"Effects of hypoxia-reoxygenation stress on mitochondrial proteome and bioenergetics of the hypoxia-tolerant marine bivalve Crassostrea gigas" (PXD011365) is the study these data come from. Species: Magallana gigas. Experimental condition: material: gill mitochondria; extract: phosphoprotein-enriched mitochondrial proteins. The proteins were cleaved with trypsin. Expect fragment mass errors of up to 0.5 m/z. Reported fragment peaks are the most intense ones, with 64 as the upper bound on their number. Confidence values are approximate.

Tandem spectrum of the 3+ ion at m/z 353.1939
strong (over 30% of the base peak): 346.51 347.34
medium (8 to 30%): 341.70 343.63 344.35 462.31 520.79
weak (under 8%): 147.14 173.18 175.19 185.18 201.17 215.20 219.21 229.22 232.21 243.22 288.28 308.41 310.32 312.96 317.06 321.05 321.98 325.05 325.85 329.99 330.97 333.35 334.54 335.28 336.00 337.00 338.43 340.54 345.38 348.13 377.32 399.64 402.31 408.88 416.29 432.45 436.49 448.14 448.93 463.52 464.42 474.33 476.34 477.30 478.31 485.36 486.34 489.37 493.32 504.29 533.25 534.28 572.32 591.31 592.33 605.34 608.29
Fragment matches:
y6 2+ 343.63
b5 485.36
a3 229.22
precursor-H2O 3+ 347.34
Ranking:
  GQADLLNQAK, 0.20
  TVFNASKYK, 0.15
More than one peptide fits the precursor and some of the fragments.